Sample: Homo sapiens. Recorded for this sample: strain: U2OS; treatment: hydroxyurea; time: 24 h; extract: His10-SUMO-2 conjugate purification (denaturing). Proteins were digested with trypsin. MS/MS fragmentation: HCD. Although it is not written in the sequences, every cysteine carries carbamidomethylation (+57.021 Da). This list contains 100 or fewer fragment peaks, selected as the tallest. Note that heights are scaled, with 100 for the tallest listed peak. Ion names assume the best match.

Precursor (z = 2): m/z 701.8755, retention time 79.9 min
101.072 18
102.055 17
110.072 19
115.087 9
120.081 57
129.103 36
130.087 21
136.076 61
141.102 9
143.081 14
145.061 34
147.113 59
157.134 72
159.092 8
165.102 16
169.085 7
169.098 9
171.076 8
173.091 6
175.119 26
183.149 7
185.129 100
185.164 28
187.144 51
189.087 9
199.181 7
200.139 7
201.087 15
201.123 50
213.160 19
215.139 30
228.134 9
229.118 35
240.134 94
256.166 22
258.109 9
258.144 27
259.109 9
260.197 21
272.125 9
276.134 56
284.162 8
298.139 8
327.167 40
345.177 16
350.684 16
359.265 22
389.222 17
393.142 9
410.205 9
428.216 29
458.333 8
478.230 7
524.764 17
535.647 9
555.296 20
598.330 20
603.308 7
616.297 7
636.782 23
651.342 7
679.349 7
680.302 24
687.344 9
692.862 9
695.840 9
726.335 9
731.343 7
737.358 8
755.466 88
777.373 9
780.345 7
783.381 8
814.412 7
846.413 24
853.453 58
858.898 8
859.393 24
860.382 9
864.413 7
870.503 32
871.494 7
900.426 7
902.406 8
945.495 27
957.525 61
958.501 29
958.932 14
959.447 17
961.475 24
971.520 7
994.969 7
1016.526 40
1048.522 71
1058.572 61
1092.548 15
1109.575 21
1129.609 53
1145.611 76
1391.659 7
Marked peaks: 147.113 (y1), 359.265 (y3), 458.333 (y4), 755.466 (y7), 957.525 (y9), 1058.572 (y10), 1145.611 (y11), 145.061 (b1), 258.144 (b2), 345.177 (b3), 129.103 (y1-H2O), 130.087 (y1-NH3), 240.134 (b2-H2O), 327.167 (b3-H2O), 428.216 (b4-H2O), 692.862 (precursor-H2O++), 298.139 (int PAE), 102.055 (immonium E)
Sequence: (+43.01)-TISTSDPAEVLVK
Match confidence: confident
Also possible: nothing close
Mods: carbamylation on the N-terminus | Molecular formula: C60H103N15O23 | Calculated monoisotopic mass: 1401.7351 Da | Matched intensity: 30% | Cleavages seen: 8 of 12 | Source protein: Protein LYRIC (MTDH, Q86UE4) | Protein's organism: Homo sapiens | Observed mass: 1401.736 Da | Order not shown by the fragments: S5-D6, P7-E9, L11-V12